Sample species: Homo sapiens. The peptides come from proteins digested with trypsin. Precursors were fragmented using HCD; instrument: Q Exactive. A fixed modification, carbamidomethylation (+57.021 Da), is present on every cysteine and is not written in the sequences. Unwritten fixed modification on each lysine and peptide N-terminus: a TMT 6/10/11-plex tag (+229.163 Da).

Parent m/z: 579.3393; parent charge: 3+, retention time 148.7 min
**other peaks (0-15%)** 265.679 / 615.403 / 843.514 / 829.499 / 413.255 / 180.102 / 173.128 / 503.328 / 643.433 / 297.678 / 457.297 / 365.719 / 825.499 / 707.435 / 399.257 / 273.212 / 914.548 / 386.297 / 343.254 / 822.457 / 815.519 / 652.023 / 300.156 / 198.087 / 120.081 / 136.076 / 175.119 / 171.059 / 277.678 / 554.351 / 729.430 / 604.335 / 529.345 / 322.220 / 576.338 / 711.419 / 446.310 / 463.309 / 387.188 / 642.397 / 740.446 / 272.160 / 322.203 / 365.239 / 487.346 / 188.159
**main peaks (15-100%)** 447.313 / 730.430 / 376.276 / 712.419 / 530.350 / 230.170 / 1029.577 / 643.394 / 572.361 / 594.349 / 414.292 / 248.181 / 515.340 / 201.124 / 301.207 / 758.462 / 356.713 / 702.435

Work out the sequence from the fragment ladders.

For the precursor at m/z 579.3393 in charge state 3+, the neutral mass is 1734.996 Da.

y series (read from the C-terminus; start 19.018, water plus a proton):
y1 376.276: +357.258 = K(+229.16)
y2 447.313: +71.037 = A
y3 594.349: +147.036 = M(+15.99)
y4 707.435: +113.086 = L/I
y5 822.457: +115.022 = D
From: last y ion; to: whole peptide (MH+); difference: 913.55 = an unread stretch

The b series is read from the N-terminus and starts from a proton (1.007):
b1 301.207: +300.200 = A with the terminal +229.16
b2 414.292: +113.085 = L/I
b3 515.340: +101.048 = T
b4 572.361: +57.021 = G
b5 643.394: +71.033 = A
b6 730.430: +87.036 = S
b7 843.514: +113.084 = L/I
b8 914.548: +71.034 = A
b9 1029.577: +115.029 = D

It matches AITGASLADIM(ox)AK, which is 1734.996 Da by calculation. The masses do not tell L from I, so that choice is not read from the ladders.

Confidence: 99%
Peaks accounted for: 173.128 [int SL-CO]; 201.124 [int SL]; 230.170 [whole tag]; 265.679 [y3-CH4SO++]; 272.160 [int ITG]; 273.212 [a1]; 297.678 [y3++]; 300.156 [int LAD]; 301.207 [b1]; 376.276 [y1]; 386.297 [a2]; 387.188 [int SLAD]; 414.292 [b2]; 447.313 [y2]; 487.346 [a3]; 515.340 [b3]; 530.350 [y3-CH4SO]; 554.351 [b4-H2O]; 572.361 [b4]; 576.338 [y3-H2O]; 594.349 [y3]; 615.403 [a5]; 643.394 [b5]; 643.433 [y4-CH4SO]; 702.435 [a6]; 707.435 [y4]; 712.419 [b6-H2O]; 730.430 [b6]; 758.462 [y5-CH4SO]; 815.519 [a7]; 822.457 [y5]; 825.499 [b7-H2O]; 829.499 [y6-CH4SO]; 843.514 [b7]; 914.548 [b8]; 1029.577 [b9]